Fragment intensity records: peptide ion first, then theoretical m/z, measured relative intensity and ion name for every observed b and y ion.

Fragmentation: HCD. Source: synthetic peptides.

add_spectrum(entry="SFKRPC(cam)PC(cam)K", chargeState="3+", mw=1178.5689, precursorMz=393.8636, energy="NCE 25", mz=[473.241, 546.776, 409.194, 147.113, 235.108, 404.196, 661.280, 260.156, 331.143, 817.381, 437.224, 388.697, 776.387, 363.203, 517.239, 519.304, 307.143, 564.227], intensity=[1000, 181, 133, 130, 76, 72, 48, 33, 30, 24, 16, 16, 14, 14, 14, 13, 13, 10], assignment=["y7^2+", "y8^2+", "y6^2+", "y1", "b2", "y3", "y5", "b4^2+", "y5^2+", "y6", "b7^2+", "b6^2+", "b6", "b3", "b8^2+", "b4", "y2", "y4"])

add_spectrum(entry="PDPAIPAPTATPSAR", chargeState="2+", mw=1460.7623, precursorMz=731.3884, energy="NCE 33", mz=[968.516, 381.177, 213.087, 494.261, 800.426, 310.140, 400.717, 175.119, 1081.600, 871.463, 484.762, 430.241, 1249.690, 541.304, 625.349, 531.289, 602.326, 703.373, 591.314, 436.235, 662.351], intensity=[1000, 493, 138, 126, 78, 77, 68, 47, 34, 33, 30, 23, 20, 16, 12, 12, 11, 8, 7, 6, 5], assignment=["y10", "b4", "b2", "b5", "y8", "b3", "y8^2+", "y1", "y11", "y9", "y10^2+", "y4", "y13", "y11^2+", "y13^2+", "y5", "y6", "y7", "b6", "y9^2+", "b7"])

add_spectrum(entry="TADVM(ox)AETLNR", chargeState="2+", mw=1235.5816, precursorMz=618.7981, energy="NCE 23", mz=[288.119, 850.409, 703.373, 173.092, 387.187, 532.756, 503.294, 632.336, 475.242, 1064.504, 425.708, 289.162, 534.223, 402.246, 949.477, 568.274, 605.260, 175.119, 734.303, 835.350, 948.434, 1062.477, 1135.541], intensity=[1000, 661, 572, 542, 477, 440, 370, 325, 313, 292, 282, 276, 251, 175, 143, 117, 112, 111, 69, 22, 20, 11, 9], assignment=["b3", "y7", "y6", "b2", "b4", "y9^2+", "y4", "y5", "y8^2+", "y9", "y7^2+", "y2", "b5", "y3", "y8", "y10^2+", "b6", "y1", "b7", "b8", "b9", "b10", "y10"])

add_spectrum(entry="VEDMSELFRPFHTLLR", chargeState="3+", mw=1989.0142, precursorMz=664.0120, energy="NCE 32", mz=[881.459, 945.980, 758.425, 823.945, 229.118, 344.145, 650.388, 714.909, 883.515, 593.846, 175.119, 520.312, 502.335, 639.394, 401.287, 475.186, 320.200, 288.203, 442.261], intensity=[1000, 550, 413, 339, 226, 181, 136, 117, 102, 87, 82, 20, 19, 10, 9, 8, 8, 7, 7], assignment=["y14^2+", "y15^2+", "y12^2+", "y13^2+", "b2", "b3", "y10^2+", "y11^2+", "y7", "y9^2+", "y1", "y8^2+", "y4", "y5", "y3", "b4", "y5^2+", "y2", "y7^2+"])

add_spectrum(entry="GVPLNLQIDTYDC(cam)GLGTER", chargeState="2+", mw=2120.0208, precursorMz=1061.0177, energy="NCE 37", mz=[792.367, 1286.532, 1171.505, 1399.616, 1527.674, 907.394, 175.119, 1070.457, 462.231, 1640.758, 632.336, 254.150, 1754.801, 304.162, 575.315, 405.209, 1867.885, 157.097, 594.361, 586.256], intensity=[1000, 811, 702, 610, 331, 249, 234, 209, 207, 200, 172, 107, 105, 54, 53, 42, 42, 18, 18, 13], assignment=["y7", "y11", "y10", "y12", "y13", "y8", "y1", "y9", "y4", "y14", "y6", "b3", "y15", "y2", "y5", "y3", "y16", "b2", "b6", "y10^2+"])

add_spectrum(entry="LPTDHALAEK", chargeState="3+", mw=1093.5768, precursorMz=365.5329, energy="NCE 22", mz=[491.254, 442.727, 147.113, 347.193, 334.690, 460.277, 531.314, 884.447, 783.400, 392.203, 282.642, 668.373, 211.144, 318.161, 635.315, 276.155, 266.160, 564.278, 374.703, 410.222, 230.642], intensity=[1000, 181, 66, 32, 31, 30, 26, 23, 23, 20, 17, 16, 16, 14, 14, 10, 6, 6, 3, 2, 2], assignment=["y9^2+", "y8^2+", "y1", "y3", "y6^2+", "y4", "y5", "y8", "y7", "y7^2+", "b5^2+", "y6", "b2", "b6^2+", "b6", "y2", "y5^2+", "b5", "b7^2+", "b8^2+", "y4^2+"])

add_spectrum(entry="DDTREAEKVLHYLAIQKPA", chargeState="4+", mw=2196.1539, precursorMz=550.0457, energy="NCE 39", mz=[647.823, 187.108, 729.355, 315.203, 627.382, 821.415, 817.332, 432.218, 785.897, 556.345, 443.261, 688.290, 617.253, 877.957, 231.061, 522.751, 579.293, 945.427, 488.210, 1157.580, 486.572, 547.946, 370.737], intensity=[1000, 896, 209, 145, 140, 132, 122, 82, 66, 62, 60, 60, 54, 48, 37, 36, 33, 33, 31, 31, 30, 23, 18], assignment=["b11^2+", "y2", "b12^2+", "y3", "y6", "b14^2+", "b7", "b11^3+", "b13^2+", "y5", "y4", "b6", "b5", "b15^2+", "b2", "b9^2+", "b10^2+", "b8", "b4", "b10", "b12^3+", "b14^3+", "y7^2+"])

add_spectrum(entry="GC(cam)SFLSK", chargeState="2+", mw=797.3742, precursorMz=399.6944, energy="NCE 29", mz=[581.329, 234.145, 347.229, 218.059, 494.297, 147.113, 371.184, 305.091, 247.652, 741.360], intensity=[1000, 753, 394, 256, 217, 175, 101, 33, 11, 5], assignment=["y5", "y2", "y3", "b2", "y4", "y1", "y6^2+", "b3", "y4^2+", "y6"])

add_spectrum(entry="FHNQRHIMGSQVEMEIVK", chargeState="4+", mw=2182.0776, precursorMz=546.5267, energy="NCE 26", mz=[285.135, 668.820, 748.391, 619.348, 718.354, 604.791, 147.113, 782.875, 847.459, 561.275, 522.253, 532.764, 446.216, 359.265, 488.308, 246.181, 424.233, 467.244, 479.239], intensity=[1000, 909, 511, 376, 314, 197, 178, 176, 142, 115, 94, 92, 84, 75, 73, 72, 45, 31, 22], assignment=["b2", "b11^2+", "y6", "y5", "b12^2+", "b10^2+", "y1", "b13^2+", "y7", "b9^2+", "b13^3+", "b8^2+", "b11^3+", "y3", "y4", "y2", "y7^2+", "b7^2+", "b12^3+"])

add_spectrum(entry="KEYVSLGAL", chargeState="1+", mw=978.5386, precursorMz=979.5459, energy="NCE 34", mz=[258.145, 520.277, 421.208, 720.393, 848.451, 607.309, 777.414, 260.160, 373.245, 460.277, 132.102, 203.139, 559.345, 722.408], intensity=[1000, 960, 667, 593, 445, 404, 245, 117, 91, 73, 72, 59, 49, 30], assignment=["b2", "b4", "b3", "b6", "b8", "b5", "b7", "y3", "y4", "y5", "y1", "y2", "y6", "y7"])